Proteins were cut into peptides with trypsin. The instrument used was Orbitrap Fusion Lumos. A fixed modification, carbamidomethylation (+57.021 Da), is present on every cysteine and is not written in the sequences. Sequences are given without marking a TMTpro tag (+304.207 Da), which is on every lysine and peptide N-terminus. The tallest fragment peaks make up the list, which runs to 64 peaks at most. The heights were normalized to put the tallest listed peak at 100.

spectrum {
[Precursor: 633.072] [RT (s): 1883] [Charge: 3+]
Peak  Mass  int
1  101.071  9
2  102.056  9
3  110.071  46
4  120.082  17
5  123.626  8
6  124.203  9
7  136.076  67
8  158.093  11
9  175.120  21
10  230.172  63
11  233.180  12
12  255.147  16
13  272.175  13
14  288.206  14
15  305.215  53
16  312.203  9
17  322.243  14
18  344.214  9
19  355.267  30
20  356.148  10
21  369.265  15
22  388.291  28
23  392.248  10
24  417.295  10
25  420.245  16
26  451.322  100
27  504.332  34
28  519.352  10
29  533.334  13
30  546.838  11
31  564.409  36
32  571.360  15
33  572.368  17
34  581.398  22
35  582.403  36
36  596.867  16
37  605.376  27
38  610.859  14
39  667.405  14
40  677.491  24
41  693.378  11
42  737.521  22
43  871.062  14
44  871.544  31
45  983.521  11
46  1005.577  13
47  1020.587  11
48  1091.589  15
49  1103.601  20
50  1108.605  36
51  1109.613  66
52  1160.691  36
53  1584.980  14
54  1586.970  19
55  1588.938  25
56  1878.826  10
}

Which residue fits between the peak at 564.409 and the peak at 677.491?
With a residue mass of 113.084, leucine or isoleucine (L/I) matches the gap of 113.082.

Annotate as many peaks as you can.
y1 (451.322); y2 (564.409); y3 (677.491); y5+++ (312.203); y7 (1160.691); b1 (737.521); b1++ (369.265); b4++ (546.838); b5++ (610.859); b6++ (667.405); internal PEE (356.148); imm(Q) (101.071); imm(E) (102.056); whole tag (305.215)

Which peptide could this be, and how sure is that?
KPEEQLLK
How sure: confident